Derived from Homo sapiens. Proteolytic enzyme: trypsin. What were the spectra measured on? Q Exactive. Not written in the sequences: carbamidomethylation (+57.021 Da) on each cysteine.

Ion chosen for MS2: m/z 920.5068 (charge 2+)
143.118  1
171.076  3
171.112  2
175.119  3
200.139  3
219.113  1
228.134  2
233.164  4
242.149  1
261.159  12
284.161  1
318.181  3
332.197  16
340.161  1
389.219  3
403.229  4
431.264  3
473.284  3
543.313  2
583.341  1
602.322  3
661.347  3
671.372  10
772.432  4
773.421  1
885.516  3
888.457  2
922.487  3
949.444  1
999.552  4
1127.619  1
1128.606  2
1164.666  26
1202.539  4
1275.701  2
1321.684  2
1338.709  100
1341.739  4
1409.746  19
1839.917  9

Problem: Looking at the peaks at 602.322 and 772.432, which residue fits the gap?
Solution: The observed gap, 170.110, agrees with the residue mass of lysine (K) with acetylation, 170.106.

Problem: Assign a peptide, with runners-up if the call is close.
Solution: LFAVAPNQNLK(ac)EQGLR (0.90)

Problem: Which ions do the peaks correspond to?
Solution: 143.118: imm. K(ac), 171.112: int. AV, 175.119: y_1, 200.139: int. NL-CO, 219.113: int. FA, 228.134: int. NL, 233.164: a_2, 242.149: int. AVA, 261.159: b_2, 318.181: int. FAV, 332.197: b_3, 340.161: int. PNQ, 389.219: int. FAVA, 431.264: b_4, 473.284: y_4, 602.322: y_5, 661.347: y_11-NH3++, 772.432: y_6, 885.516: y_7, 999.552: y_8, 1127.619: y_9, 1321.684: y_11-NH3, 1338.709: y_11, 1409.746: y_12

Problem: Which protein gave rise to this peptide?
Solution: Collagen alpha-2(VI) chain (COL6A2, P12110), residues 187 to 202.